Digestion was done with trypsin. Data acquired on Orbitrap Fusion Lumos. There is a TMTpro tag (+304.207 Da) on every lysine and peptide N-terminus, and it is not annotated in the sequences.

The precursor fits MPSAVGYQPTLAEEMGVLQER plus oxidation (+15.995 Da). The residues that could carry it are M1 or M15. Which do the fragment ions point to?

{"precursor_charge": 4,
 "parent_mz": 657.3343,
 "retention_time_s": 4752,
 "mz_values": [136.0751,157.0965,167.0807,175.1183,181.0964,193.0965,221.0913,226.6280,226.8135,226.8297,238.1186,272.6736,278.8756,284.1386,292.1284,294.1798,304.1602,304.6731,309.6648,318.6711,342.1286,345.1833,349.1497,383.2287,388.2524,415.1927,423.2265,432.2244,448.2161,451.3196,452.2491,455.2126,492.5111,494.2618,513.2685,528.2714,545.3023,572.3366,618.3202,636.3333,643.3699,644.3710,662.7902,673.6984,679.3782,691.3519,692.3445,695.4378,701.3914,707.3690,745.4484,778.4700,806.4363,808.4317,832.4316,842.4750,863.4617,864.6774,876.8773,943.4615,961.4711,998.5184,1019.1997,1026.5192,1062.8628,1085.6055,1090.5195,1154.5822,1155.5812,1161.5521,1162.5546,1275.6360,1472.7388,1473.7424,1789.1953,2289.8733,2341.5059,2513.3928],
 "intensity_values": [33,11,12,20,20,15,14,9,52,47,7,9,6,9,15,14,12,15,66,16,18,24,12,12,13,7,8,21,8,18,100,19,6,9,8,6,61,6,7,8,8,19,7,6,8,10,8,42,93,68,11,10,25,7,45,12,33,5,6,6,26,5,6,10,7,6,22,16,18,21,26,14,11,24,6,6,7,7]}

Compatible with b1 at 452.2491, b4 at 707.3690 and y7 at 832.4316: M1. Not compatible: M15. The residue carrying it is M1: M[Oxidation]PSAVGYQPTLAEEMGVLQER.

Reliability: confident, 99%
Peaks accounted for:
imm. Y	136.0751
internal VG	157.0965
y1	175.1183
internal GY-CO	193.0965
internal GY	221.0913
internal YQ	292.1284
y2	304.1602
internal GYQ	349.1497
internal PTLA	383.2287
y3-NH3	415.1927
internal VGYQ	448.2161
b1	452.2491
y4-NH3	528.2714
y4	545.3023
b3-CH4SO	572.3366
b3-H2O	618.3202
b3	636.3333
b4-CH4SO	643.3699
y5	644.3710
a4	679.3782
y6	701.3914
b4	707.3690
b5	806.4363
y7	832.4316
b6	863.4617
y8-H2O	943.4615
y8	961.4711
b7	1026.5192
y9	1090.5195
b8	1154.5822
b8 M+1	1155.5812
y10	1161.5521
y10 M+1	1162.5546
y13	1472.7388